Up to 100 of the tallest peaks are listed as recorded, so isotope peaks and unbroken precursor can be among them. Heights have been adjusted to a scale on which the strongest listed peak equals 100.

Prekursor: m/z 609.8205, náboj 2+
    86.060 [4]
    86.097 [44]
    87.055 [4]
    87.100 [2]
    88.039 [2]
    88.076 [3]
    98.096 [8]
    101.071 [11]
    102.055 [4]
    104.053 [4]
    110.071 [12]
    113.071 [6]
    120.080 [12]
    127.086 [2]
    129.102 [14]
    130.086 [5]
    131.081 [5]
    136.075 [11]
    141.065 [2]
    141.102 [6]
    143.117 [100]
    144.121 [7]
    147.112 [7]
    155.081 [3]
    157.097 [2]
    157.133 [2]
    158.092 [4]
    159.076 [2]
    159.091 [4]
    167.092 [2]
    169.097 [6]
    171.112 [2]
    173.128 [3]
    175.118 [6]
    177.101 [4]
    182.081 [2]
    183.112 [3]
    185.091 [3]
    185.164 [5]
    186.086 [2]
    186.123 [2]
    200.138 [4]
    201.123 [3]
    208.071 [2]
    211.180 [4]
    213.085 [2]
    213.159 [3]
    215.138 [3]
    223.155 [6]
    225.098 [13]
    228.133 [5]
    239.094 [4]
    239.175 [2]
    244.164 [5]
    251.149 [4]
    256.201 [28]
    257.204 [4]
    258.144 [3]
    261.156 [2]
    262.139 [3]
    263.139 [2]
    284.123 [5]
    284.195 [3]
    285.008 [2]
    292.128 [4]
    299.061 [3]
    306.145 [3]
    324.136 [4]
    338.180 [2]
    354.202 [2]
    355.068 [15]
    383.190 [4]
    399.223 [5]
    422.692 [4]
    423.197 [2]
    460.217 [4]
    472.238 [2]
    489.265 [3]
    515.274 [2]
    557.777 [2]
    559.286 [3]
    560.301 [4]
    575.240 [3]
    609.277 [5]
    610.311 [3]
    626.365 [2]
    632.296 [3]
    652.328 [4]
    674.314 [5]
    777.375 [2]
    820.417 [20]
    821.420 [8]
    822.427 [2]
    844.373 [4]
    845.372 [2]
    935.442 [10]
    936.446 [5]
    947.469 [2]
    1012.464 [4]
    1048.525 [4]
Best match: [Carbamidomethyl]-ILDPAYQVDK [90%]
Modifications: carbamidomethylation on the N-terminus; Chemical formula: C55H87N13O18; Monoisotopic mass: 1217.6292 Da; Error: -2.3 ppm; Share of listed intensity explained: 59%; Bonds covered: 7 of 9; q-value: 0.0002; Observed mass: 1217.626 Da
Annotation: 86.097 = L/I immonium, 87.100 = L/I immonium M+1, 88.039 = D immonium, 101.071 = Q immonium, 129.102 = y1-H2O, 130.086 = y1-NH3, 136.075 = Y immonium, 141.102 = int(PA-CO), 143.117 = a1, 144.121 = a1 M+1, 147.112 = y1, 169.097 = int(PA), 171.112 = b1, 185.091 = int(DP-CO), 200.138 = int(QV-CO), 213.085 = int(DP), 228.133 = int(QV), 256.201 = a2, 257.204 = a2 M+1, 262.139 = y2, 284.123 = int(DPA), 284.195 = b2, 292.128 = int(YQ), 399.223 = b3, 460.217 = int(PAYQ), 472.238 = y4-NH3, 489.265 = y4, 559.286 = int(PAYQV), 652.328 = y5, 674.314 = int(PAYQVD), 820.417 = y7, 821.420 = y7 M+1, 822.427 = y7 M+2, 935.442 = y8, 936.446 = y8 M+1, 1048.525 = y9

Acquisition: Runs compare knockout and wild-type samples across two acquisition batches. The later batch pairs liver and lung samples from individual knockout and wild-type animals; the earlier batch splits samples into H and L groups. The sample: material: liver. For digestion, trypsin was used. Method used for fragmentation: HCD.